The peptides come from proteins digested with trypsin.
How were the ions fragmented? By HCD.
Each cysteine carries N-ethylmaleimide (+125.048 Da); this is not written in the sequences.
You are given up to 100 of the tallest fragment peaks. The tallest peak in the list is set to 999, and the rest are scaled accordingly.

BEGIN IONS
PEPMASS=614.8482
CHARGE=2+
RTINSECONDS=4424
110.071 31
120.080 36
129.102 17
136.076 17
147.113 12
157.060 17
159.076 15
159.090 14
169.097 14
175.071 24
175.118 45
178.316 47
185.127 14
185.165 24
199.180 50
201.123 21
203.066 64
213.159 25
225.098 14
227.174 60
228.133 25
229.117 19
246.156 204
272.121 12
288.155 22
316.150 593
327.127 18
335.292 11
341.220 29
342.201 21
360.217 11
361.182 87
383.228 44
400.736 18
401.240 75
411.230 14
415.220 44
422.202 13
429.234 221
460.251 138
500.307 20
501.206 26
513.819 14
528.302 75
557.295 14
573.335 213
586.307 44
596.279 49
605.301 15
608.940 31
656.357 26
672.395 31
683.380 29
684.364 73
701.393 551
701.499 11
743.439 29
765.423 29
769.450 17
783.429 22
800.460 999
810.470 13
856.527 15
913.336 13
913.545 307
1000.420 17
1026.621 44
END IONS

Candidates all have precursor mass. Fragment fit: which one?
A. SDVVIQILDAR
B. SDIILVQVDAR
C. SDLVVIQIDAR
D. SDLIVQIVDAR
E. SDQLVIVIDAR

Candidate D: SDLIVQIVDAR.

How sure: firm, 99%
Annotated peaks: a2 at 175.07 | y1 at 175.12 | int. IV-CO at 185.17 | int. LI-CO at 199.18 | int. DL-CO at 201.12 | b2 at 203.07 | int. IV at 213.16 | int. LI at 227.17 | int. VQ at 228.13 | int. DL at 229.12 | y2 at 246.16 | a3 at 288.16 | b3 at 316.15 | int. IVQ at 341.22 | int. DLI at 342.20 | y3 at 361.18 | y7++ at 400.74 | a4 at 401.24 | b4 at 429.23 | y4 at 460.25 | a5 at 500.31 | y9++ at 513.82 | b5 at 528.30 | y5 at 573.34 | b6 at 656.36 | y6-H2O at 683.38 | y6-NH3 at 684.36 | y6 at 701.39 | b7 at 769.45 | y7-NH3 at 783.43 | y7 at 800.46 | y8 at 913.55 | y9 at 1026.62